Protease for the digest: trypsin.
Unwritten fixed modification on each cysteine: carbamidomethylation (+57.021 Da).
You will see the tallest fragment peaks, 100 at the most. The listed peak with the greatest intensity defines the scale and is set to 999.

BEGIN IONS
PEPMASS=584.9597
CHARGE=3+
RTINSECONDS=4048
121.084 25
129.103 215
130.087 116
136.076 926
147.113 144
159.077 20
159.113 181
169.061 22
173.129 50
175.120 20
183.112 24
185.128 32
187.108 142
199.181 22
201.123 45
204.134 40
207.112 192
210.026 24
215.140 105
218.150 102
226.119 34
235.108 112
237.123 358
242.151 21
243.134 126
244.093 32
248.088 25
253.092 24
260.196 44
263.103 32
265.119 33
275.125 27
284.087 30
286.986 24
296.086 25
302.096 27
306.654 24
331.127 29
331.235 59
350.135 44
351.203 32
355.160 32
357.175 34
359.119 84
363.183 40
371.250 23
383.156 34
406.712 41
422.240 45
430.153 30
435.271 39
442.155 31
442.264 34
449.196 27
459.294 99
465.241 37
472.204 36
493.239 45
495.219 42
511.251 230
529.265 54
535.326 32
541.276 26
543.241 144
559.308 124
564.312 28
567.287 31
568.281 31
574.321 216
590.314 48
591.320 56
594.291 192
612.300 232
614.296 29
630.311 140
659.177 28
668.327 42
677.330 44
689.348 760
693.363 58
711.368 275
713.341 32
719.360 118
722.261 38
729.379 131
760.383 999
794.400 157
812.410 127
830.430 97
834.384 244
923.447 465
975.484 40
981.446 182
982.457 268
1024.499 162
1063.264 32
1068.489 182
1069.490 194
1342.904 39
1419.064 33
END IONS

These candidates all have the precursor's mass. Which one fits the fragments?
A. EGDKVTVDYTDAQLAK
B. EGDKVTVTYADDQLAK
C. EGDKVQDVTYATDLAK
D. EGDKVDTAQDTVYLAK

Option B. A count of matched b and y ions gives 10 for A, 15 for B, 6 for C and 6 for D.

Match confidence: 99%
Fragment annotation: 147.11 [y1]; 218.15 [y2]; 331.24 [y3]; 459.29 [y4]; 574.32 [y5]; 689.35 [y6]; 760.38 [y7]; 923.45 [y8]; 1024.50 [y9]; 812.41 [y15^2]; 302.10 [b3]; 529.27 [b5]; 630.31 [b6]; 729.38 [b7]; 830.43 [b8]; 129.10 [y1-H2O]; 130.09 [y1-NH3]; 201.12 [y2-NH3]; 442.26 [y4-NH3]; 169.06 [b2-H2O]; 284.09 [b3-H2O]; 511.25 [b5-H2O]; 612.30 [b6-H2O]; 306.65 [b6-H2O^2]; 711.37 [b7-H2O]; 406.71 [b8-H2O^2]; 975.48 [b9-H2O]; 159.08 [a2]; 185.13 [int(LA)]; 207.11 [int(YA-CO)]; 235.11 [int(YA)]; 237.12 [int(TY-CO)]; 242.15 [int(QL)]; 244.09 [int(DQ)]; 265.12 [int(TY)]; 350.14 [int(YAD)]; 357.18 [int(DQL)]; 359.12 [int(DDQ)]; 472.20 [int(DDQL)]; 136.08 [Imm-Y]
Another precursor seems to contribute: VSFDESQDLK, 2+, precursor 584.28. Ions: 187.11 [b2]; 260.20 [y2]; 590.31 [y5]; 719.36 [y6]; 834.38 [y7]; 1068.49 [y9]